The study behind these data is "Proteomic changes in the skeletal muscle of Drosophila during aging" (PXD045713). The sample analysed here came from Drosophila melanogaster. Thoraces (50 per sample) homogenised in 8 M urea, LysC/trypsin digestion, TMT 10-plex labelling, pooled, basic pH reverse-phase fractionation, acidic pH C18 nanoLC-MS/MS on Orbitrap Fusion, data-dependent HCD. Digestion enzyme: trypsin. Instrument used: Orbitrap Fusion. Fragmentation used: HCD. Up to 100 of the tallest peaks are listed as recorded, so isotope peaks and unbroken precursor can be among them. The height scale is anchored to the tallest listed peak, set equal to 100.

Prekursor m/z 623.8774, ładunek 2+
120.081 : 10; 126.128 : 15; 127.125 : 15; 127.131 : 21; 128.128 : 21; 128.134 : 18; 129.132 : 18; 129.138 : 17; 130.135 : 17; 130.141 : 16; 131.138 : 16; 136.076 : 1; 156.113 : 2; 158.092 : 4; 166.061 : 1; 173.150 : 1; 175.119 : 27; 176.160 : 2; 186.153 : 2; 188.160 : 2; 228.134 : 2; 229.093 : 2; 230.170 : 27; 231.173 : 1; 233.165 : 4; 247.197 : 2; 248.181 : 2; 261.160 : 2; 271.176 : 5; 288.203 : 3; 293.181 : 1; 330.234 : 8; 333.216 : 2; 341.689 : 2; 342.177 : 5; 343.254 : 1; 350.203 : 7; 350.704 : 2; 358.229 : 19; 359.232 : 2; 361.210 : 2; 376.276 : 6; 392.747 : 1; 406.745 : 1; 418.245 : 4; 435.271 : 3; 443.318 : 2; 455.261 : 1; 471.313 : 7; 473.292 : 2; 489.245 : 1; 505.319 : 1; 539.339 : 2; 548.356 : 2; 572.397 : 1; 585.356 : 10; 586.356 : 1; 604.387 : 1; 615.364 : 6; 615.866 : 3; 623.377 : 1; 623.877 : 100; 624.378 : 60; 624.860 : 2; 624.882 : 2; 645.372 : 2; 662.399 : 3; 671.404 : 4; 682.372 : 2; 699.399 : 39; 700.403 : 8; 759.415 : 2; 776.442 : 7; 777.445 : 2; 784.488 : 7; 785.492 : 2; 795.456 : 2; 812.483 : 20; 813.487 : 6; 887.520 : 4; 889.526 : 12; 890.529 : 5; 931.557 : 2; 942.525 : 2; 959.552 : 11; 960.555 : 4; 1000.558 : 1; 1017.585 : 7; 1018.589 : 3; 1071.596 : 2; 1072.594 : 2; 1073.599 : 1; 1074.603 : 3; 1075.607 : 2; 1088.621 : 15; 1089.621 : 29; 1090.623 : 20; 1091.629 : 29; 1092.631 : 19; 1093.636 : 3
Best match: [TMT6plex]-QINNIFLR [confident, 99%]
Calculated monoisotopic mass: 1245.7396 Da; Precursor mass error: +0.5 ppm; Source protein: Widerborst, isoform H (wdb, A0A6F7R657); Residues the ladder does not order: none
Peak labels:
  175.12 y1 +R
  288.20 y2 +L
  435.27 y3 +F
  548.36 y4 +I
  662.40 y5 +N
  776.44 y6 +N
  889.53 y7 +I
  358.23 b1 +[TMT6plex]-Q
  471.31 b2 +I
  585.36 b3 +N
  699.40 b4 +N
  812.48 b5 +I
  959.55 b6 +F
  158.09 y1-NH3
  271.18 y2-NH3
  418.25 y3-NH3
  645.37 y5-NH3
  759.42 y6-NH3
  682.37 b4-NH3
  795.46 b5-NH3
  942.53 b6-NH3
  330.23 a1
  443.32 a2
  671.40 a4
  784.49 a5
  931.56 a6
  615.36 prec-NH3^2
  623.88 prec^2
  228.13 int. IN
  229.09 int. NN
  233.17 int. IF-CO
  261.16 int. IF
  342.18 int. INN
  455.26 int. INNI
  489.25 int. NNIF
  120.08 immonium F
  230.17 intact tag
  126.13 reporter ion
  127.13 reporter ion
  127.13 reporter ion
  128.13 reporter ion
  128.13 reporter ion
  129.13 reporter ion
  129.14 reporter ion
  130.14 reporter ion
  130.14 reporter ion
  131.14 reporter ion
  231.17 intact tag isotope
  359.23 b1 isotope
  586.36 b3 isotope
  615.87 prec-NH3^2 isotope
  624.38 prec^2 isotope
  624.88 prec^2 2nd isotope
  700.40 b4 isotope
  777.45 y6 isotope
  785.49 a5 isotope
  813.49 b5 isotope
  890.53 y7 isotope
  960.56 b6 isotope